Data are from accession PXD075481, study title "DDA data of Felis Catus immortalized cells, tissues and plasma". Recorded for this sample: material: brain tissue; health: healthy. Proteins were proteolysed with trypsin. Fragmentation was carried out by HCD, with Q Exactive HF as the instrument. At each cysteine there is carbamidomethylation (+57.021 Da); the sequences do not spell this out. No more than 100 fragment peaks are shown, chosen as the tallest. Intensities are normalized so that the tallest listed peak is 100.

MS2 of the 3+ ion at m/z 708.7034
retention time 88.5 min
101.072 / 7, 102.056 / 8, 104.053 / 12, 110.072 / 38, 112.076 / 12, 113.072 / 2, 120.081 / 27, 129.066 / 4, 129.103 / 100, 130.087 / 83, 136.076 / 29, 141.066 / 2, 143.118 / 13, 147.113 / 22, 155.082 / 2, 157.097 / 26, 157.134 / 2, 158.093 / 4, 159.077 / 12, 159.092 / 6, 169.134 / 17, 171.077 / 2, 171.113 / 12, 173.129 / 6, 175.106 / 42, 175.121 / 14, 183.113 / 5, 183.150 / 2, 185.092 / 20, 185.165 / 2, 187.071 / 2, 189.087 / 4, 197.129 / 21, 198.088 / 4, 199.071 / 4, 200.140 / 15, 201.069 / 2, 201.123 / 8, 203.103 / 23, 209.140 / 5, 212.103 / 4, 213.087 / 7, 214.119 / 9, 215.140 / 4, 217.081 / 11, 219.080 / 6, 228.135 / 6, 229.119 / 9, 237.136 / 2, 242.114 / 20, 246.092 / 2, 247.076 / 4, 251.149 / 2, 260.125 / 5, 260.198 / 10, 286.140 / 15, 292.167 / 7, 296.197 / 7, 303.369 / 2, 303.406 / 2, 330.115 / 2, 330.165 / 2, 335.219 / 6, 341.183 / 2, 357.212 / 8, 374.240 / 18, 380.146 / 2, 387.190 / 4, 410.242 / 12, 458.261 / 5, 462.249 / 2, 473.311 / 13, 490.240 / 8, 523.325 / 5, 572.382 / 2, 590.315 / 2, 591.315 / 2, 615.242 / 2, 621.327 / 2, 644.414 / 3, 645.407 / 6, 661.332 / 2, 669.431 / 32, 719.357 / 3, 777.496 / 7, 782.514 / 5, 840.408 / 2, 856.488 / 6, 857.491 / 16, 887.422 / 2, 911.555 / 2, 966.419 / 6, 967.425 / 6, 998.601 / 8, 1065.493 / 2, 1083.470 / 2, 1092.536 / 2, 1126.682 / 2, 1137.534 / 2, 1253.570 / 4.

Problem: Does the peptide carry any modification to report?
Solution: The answer is no.

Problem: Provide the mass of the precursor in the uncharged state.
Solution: Result 2123.088 Da; calc: (m/z − 1.00728) × 3.

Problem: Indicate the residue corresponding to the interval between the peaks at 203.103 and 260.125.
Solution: The observed gap, 57.022, agrees with the residue mass of glycine (G), 57.021.

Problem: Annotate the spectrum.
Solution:
  147.113 y1 +K
  260.198 y2 +L
  374.240 y3 +N
  473.311 y4 +V
  572.382 y5 +V
  669.431 y6 +P
  335.219 y6²⁺
  782.514 y7 +I
  911.555 y8 +E
  1126.682 y10 +KS
  203.103 b2 +TT
  260.125 b3 +G
  129.103 y1-H2O
  130.087 y1-NH3
  357.212 y3-NH3
  185.092 b2-H2O
  242.114 b3-H2O
  175.106 a2
  286.140 internal GLD
  296.197 internal PVV
  330.165 internal SEI
  380.146 internal SEY
  387.190 internal TGLD
  410.242 internal PVVN
  458.261 internal KSEI
  523.325 internal PVVNL
  102.056 imm E
  104.053 imm M
  136.076 imm Y

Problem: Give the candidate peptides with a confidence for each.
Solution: TTGLDMSEYKSEIPVVNLK
Est. probability: 0.99

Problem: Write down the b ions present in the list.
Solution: b2 and b3.

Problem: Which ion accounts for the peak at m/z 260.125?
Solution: The peak at m/z 260.125 is assigned to b3, which represents the first 3 residues (TTG), charge 1+.

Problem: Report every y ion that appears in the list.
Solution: y1, y2, y3, y4, y5, y6, y7, y8 and y10.